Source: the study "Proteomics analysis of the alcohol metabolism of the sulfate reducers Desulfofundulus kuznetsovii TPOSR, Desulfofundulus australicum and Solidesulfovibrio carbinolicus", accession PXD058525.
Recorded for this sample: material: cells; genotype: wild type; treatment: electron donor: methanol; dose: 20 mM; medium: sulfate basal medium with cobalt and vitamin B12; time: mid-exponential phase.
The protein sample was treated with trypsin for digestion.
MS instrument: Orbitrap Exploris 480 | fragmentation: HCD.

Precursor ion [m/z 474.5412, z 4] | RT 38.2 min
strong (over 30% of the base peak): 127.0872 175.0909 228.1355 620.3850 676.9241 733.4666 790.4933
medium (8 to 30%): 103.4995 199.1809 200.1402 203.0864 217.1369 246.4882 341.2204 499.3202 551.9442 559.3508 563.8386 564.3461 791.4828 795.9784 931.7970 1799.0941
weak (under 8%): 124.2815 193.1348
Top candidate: AMLNLILEIRKGTPLGR
Confidence: probable
Could also be: -
Modified residues: none
Formula: C84H151N25O22S
Calculated monoisotopic mass: 1894.1186 Da
Matched intensity: 70%
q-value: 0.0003
Protein match: Aldehyde ferredoxin oxidoreductase (C3Y92_00790, A0A4V0YQC8)
Residues: 375-391
Marked peaks: {"499.3202": "y9²⁺", "563.8386": "y10²⁺", "620.3850": "y11²⁺", "676.9241": "y12²⁺", "733.4666": "y13²⁺", "790.4933": "y14²⁺", "203.0864": "b2", "175.0909": "a2", "200.1402": "int(LN-CO)", "228.1355": "int(LN)", "341.2204": "int(LNL)"}